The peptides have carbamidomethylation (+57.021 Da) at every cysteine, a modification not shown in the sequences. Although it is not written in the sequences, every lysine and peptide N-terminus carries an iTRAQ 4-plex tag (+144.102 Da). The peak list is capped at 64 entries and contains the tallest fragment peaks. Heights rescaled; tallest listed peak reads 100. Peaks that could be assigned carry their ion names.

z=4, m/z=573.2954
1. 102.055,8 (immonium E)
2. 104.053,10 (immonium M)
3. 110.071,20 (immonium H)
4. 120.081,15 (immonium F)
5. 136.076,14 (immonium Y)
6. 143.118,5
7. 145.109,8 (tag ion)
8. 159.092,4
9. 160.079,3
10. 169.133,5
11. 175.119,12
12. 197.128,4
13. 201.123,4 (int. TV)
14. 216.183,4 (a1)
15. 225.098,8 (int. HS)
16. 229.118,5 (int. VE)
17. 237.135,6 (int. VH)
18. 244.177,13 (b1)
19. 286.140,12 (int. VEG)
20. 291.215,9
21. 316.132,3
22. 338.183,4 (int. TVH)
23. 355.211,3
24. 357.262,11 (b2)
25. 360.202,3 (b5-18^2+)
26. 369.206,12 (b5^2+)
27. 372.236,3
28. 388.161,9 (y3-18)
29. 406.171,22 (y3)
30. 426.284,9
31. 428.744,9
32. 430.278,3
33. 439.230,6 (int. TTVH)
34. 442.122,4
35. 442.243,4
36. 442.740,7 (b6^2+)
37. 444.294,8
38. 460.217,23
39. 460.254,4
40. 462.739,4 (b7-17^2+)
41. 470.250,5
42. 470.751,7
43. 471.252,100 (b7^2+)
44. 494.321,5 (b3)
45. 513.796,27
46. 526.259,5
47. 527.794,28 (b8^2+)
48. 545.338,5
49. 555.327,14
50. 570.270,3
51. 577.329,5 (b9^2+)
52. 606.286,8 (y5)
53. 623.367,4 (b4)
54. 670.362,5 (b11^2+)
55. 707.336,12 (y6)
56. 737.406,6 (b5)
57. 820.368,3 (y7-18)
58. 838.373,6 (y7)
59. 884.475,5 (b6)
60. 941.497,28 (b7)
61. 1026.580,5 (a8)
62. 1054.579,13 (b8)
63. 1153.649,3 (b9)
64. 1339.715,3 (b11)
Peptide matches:
1) VIHENFGIVEGLMTTVHSY - 0.99
Modified residues: only the fixed ones
Chemical formula: C101[13C]3H160N25[15N]O30S
Calculated monoisotopic mass: 2289.1585 Da
Precursor mass error: -2.6 ppm
Share of listed intensity explained: 71%
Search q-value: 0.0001
Protein's organism: Mus musculus
Measured neutral mass: 2289.152 Da
Stretches of unproven order: E10-G11, T15-V16, H17-Y19

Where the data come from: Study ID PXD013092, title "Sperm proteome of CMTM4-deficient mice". The sample was sourced from Mus musculus. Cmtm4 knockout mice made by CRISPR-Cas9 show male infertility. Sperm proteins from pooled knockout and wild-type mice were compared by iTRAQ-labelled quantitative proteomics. Proteins were cut into peptides with trypsin. Source instrument: Q Exactive.